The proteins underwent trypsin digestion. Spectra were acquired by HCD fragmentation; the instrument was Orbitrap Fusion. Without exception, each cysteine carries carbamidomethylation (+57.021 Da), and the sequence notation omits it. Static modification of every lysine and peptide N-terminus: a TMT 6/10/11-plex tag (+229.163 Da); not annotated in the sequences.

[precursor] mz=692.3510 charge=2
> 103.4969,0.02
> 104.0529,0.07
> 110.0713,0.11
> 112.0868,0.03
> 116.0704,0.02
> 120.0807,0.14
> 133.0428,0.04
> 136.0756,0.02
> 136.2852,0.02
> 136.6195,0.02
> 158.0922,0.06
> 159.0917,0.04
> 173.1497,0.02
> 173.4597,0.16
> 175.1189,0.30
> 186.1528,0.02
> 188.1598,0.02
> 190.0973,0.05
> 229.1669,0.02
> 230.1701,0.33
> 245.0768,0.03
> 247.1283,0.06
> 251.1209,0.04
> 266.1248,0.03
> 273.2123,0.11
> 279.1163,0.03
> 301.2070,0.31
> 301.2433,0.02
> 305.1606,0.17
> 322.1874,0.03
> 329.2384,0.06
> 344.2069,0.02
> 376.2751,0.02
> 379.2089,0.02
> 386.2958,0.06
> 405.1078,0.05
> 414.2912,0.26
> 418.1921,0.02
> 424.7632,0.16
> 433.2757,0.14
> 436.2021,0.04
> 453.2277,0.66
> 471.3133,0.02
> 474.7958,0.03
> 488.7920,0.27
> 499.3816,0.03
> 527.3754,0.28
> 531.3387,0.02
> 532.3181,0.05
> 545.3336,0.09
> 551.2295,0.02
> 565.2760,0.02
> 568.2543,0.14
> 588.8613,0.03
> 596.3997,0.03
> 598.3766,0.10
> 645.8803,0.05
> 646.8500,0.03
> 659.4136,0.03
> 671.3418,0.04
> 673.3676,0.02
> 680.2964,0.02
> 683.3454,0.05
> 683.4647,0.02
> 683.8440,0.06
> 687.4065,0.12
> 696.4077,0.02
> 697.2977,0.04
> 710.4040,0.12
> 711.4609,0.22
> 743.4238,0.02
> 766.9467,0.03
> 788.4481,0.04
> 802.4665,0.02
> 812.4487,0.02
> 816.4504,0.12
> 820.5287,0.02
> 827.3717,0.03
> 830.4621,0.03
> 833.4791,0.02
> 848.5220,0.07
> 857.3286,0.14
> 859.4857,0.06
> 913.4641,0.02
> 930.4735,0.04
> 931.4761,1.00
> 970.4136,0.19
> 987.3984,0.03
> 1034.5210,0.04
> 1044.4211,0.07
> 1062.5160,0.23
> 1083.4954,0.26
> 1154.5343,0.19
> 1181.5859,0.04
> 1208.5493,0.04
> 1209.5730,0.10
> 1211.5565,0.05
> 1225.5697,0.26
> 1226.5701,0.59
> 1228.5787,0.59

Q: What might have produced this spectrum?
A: ALLCEDMFR (confidence 99%)

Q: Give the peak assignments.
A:
- immonium M, 104.0529
- immonium R-NH3, 112.0868
- immonium F, 120.0807
- immonium C(cam), 133.0428
- y1-NH3, 158.0922
- y1, 175.1189
- intact tag, 230.1701
- internal ED, 245.0768
- internal MF-CO, 251.1209
- a1, 273.2123
- internal MF, 279.1163
- b1, 301.2070
- y2-NH3, 305.1606
- y2, 322.1874
- a2, 386.2958
- internal CED, 405.1078
- b2, 414.2912
- y3-NH3, 436.2021
- y3, 453.2277
- a3, 499.3816
- b3, 527.3754
- y4-NH3, 551.2295
- y4, 568.2543
- a4, 659.4136
- prec-H2O++, 683.3454
- prec-NH3++, 683.8440
- b4, 687.4065
- y5, 697.2977
- a5, 788.4481
- b5, 816.4504
- y6, 857.3286
- b6-H2O, 913.4641
- b6, 931.4761
- y7, 970.4136
- a7, 1034.5210
- b7, 1062.5160
- y8, 1083.4954

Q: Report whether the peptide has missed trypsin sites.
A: No, none.